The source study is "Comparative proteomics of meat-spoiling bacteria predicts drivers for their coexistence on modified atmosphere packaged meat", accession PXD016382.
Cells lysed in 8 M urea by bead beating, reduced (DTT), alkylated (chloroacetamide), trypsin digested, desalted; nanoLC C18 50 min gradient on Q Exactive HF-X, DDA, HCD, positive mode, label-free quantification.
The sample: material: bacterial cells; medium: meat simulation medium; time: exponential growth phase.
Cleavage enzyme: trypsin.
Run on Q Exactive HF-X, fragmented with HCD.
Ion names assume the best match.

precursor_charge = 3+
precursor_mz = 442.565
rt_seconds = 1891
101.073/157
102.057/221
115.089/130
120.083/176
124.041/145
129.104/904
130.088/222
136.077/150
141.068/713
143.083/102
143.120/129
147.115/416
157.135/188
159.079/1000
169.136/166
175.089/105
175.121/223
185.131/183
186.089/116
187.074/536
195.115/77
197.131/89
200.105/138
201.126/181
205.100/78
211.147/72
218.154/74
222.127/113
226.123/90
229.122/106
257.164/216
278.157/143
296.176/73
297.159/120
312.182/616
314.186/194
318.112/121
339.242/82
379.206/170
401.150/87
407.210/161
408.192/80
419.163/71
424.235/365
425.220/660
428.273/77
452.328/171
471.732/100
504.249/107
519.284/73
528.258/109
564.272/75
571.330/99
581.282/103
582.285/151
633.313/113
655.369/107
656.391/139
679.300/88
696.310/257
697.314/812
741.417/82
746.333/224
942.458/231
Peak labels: 175.121 = y1 +R, 312.182 = y2 +H, 528.258 = y4 +TD, 746.333 = y6 +SM, 942.458 = y8 +PV, 471.732 = y8^2+, 185.131 = b2 +IA, 205.100 = y3-H2O^2+, 157.135 = a2, 101.073 = Imm-Q
Plausible peptides:
1. IAAQPVSMTDHR (probable)
PTMs: none; Monoisotopic mass: 1324.6558 Da; Explained intensity: 16%; Bond coverage: 6 of 11; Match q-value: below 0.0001; Measured neutral mass: 1324.673 Da